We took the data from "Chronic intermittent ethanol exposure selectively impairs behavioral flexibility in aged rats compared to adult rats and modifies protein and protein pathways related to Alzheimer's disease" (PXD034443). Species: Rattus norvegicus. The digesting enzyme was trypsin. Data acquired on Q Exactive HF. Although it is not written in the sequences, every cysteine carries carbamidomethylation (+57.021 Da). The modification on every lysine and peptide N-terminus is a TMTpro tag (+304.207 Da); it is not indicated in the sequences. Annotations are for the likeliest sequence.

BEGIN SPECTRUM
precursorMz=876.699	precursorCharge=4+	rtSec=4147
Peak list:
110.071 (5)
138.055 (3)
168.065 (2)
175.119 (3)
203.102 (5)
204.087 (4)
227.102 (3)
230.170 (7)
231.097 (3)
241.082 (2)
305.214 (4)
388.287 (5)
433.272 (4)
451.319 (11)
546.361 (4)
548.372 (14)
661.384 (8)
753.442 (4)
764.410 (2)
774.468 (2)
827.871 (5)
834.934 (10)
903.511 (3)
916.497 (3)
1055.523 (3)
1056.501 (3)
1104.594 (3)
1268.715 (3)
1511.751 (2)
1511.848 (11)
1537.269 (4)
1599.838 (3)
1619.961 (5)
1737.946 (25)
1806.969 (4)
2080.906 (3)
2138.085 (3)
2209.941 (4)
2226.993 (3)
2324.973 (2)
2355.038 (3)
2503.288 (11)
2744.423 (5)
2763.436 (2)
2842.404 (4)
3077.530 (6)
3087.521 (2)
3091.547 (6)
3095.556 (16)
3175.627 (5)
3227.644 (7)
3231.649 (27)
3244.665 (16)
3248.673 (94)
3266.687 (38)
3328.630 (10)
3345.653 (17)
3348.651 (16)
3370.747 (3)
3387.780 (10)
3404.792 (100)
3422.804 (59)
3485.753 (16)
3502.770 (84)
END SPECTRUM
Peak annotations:
* 451.319 = y1
* 753.442 = y4
* 916.497 = y5
* 1268.715 = y9
* 1511.848 = y11
* 1737.946 = y13
* 433.272 = b1
* 546.361 = b2
* 661.384 = b3
* 774.468 = b4
* 903.511 = b5
* 1104.594 = b7
* 1599.838 = b11
* 1806.969 = y14-H3PO4
* 2503.288 = y20-H3PO4
* 834.934 = b12-H3PO4++
* 2138.085 = b16-H3PO4
* 305.214 = cleaved tag
Hits:
1. QIDLESNPQNRS[+79.9663]PESRPGVVYSNTK - secure, 99%
Modifications: phosphorylation on S12; Intensity explained: 16%; Cleavages seen: 13 of 24; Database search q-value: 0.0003; Neutral mass: 3502.767 Da